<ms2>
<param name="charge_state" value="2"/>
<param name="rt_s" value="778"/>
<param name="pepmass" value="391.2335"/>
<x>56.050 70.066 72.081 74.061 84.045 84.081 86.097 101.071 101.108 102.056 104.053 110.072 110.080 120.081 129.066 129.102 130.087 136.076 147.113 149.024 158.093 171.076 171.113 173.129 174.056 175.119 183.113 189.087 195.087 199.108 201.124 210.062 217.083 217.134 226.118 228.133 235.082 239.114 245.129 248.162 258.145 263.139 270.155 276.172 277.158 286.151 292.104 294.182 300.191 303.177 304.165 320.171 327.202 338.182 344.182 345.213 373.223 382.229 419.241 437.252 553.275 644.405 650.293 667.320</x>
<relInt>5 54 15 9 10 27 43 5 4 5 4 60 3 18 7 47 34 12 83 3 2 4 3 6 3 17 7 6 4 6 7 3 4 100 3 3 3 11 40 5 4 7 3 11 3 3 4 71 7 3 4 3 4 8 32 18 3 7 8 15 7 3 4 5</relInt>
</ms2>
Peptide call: HTVVPTK
Confidence: 99%
PTMs: none | Theoretical neutral mass: 780.4494 Da | Explained intensity: 46% | Bond coverage: 6 of 6 | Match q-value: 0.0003 | Protein's organism: Caenorhabditis elegans
Assigned peaks:
70.066 imm P
72.081 imm V
74.061 imm T
84.081 imm K-NH3
101.108 imm K
110.072 imm H
129.102 y1-H2O
130.087 y1-NH3
147.113 y1
239.114 b2
248.162 y2
300.191 internal TVV
320.171 b3-H2O
327.202 y3-H2O
338.182 b3
345.213 y3
382.229 precursor-H2O++
419.241 b4-H2O
437.252 b4
644.405 y6

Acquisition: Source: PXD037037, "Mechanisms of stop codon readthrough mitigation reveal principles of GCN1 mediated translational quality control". The study's record names Caenorhabditis elegans and Homo sapiens. Digestion was done with trypsin. Spectra were recorded on Q Exactive HF using HCD fragmentation.